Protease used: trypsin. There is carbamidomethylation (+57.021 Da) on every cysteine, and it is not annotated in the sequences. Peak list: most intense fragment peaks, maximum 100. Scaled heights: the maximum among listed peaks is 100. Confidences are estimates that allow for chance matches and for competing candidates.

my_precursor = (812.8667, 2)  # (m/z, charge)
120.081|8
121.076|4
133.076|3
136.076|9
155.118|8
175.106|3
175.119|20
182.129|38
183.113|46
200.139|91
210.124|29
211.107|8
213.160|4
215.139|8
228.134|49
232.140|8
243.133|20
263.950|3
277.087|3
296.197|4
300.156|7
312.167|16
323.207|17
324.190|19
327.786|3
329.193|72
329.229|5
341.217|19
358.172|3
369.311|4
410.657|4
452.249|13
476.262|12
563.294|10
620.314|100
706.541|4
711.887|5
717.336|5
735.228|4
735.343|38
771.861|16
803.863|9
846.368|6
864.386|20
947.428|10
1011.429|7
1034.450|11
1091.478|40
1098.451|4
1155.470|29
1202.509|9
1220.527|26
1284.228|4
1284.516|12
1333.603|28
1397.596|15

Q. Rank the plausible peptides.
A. QVLEGSM(ox)EN(deam)GSFPGR
Confidence in the match: confident

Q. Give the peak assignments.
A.
ion	m/z
y1 +R	175.119
y2 +G	232.140
y3 +P	329.193
y4 +F	476.262
y5 +S	563.294
y6 +G	620.314
y7 +N(deam)	735.343
y8 +E	864.386
y9 +M(ox)	1011.429
y10 +S	1098.451
y11 +G	1155.470
y12 +E	1284.516
y13 +L	1397.596
b2 +QV	228.134
b3 +L	341.217
y3-NH3	312.167
y7-H2O	717.336
y8-H2O	846.368
y9-CH4SO	947.428
y10-CH4SO	1034.450
y11-CH4SO	1091.478
y13-CH4SO	1333.603
b2-H2O	210.124
b2-NH3	211.107
b3-H2O	323.207
b3-NH3	324.190
b4-H2O	452.249
a2	200.139
parent-H2O²⁺	803.863
int(VL)	213.160
int(LE-CO)	215.139
int(LE)	243.133
int(M(ox)E)	277.087
int(LEG)	300.156
imm(F)	120.081

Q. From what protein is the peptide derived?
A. Leucine--tRNA ligase (leuS, A0A918Q112, Echinicola pacifica), residues 417 to 431.